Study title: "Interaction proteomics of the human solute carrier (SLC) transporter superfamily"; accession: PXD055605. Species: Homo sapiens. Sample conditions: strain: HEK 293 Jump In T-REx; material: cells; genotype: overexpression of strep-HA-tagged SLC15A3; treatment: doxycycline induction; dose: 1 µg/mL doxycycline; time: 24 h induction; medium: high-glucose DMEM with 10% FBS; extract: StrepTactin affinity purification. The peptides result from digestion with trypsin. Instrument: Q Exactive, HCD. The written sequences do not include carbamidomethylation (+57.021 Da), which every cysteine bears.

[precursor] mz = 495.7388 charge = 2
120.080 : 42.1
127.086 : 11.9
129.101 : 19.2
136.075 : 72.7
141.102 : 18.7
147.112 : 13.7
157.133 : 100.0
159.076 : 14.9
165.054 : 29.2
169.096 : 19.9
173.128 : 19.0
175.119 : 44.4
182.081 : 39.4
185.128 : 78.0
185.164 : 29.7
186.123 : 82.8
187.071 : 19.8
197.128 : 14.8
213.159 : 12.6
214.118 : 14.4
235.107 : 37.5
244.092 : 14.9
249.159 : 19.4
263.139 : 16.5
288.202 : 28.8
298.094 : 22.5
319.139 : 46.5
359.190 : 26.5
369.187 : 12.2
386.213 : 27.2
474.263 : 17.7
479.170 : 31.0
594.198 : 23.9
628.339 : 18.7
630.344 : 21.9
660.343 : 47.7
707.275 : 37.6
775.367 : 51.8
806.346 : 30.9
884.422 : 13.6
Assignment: ALVLDCHY 0.99
Precursor error: -1.0 ppm
Explained intensity: 37%
Cleavages seen: 6 of 7
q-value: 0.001
Source protein: Complement component 1 Q subcomponent-binding protein, mitochondrial (C1QBP, Q07021)
Organism: Homo sapiens
Termini: one end was not made by the enzyme
Peak annotations: 157.133 (a2), 185.128 (b2), 136.075 (immonium Y), 319.139 (y2), 182.081 (y1), 707.275 (y5), 479.170 (y3), 806.346 (y6), 594.198 (y4)